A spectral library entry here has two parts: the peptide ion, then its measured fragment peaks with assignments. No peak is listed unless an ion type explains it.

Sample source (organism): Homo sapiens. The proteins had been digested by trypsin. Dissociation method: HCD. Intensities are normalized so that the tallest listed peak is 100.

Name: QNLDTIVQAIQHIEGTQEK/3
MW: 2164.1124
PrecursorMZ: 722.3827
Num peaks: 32
101.072 18 a1
110.072 9 immonium H
147.113 9 y1
225.099 15 b2-18
226.082 23 b2-17
228.134 12 int. NL
243.109 26 b2
339.167 17 b3-17
356.192 9 b3
454.194 9 b4-17
471.239 9 y8^2+
555.241 31 b5-17
562.284 17 y5
591.810 9 y10^2+
627.328 21 y11^2+
682.351 10 y12-18^2+
682.846 24 y12-17^2+
691.326 23 y6
691.359 21 y12^2+
716.375 100 prec-18^3+
740.892 77 y13^2+
797.434 37 y14^2+
804.411 20 y7
847.959 45 y15^2+
905.472 49 y16^2+
941.469 27 y8
962.014 26 y17^2+
962.515 35 y17^2+ 13C
965.505 9 b9-18
1069.529 23 y9
1182.612 13 y10
1253.648 13 y11
Reliability: 99%

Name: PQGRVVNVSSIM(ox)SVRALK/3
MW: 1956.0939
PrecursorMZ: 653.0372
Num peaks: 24
147.113 41 y1
226.120 24 b2
376.214 100 b7^2+
425.749 42 b8^2+
460.266 24 b9-18^2+
467.288 26 y8^2+
469.263 62 b9^2+
503.778 53 b10-18^2+
510.793 32 y9^2+
512.789 17 b10^2+
513.288 19 b10^2+ 13C
631.705 78 prec-64^3+
647.046 24 prec-18^3+
647.364 41 prec-17^3+
673.433 59 y6
751.418 52 b7
756.475 35 y7-64
820.470 82 y7
850.482 37 b8
905.998 36 b17^2+
930.527 30 y17^2+
933.557 31 y8
1024.557 45 b10
1107.624 43 y10
Reliability: 99%

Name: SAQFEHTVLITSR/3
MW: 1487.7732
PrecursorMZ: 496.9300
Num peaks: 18
101.072 31 immonium Q
110.072 56 immonium H
120.081 41 immonium F
131.082 100 a2
159.077 36 b2
175.119 19 y1
200.103 8 int. AQ
239.114 6 int. HT
363.199 44 y3
454.770 22 y8-18^2+
476.284 39 y4
589.368 54 y5
656.856 31 y11-18^2+
688.435 35 y6
789.485 63 y7
801.354 7 b7
926.543 23 y8
1055.580 6 y9
Reliability: 90%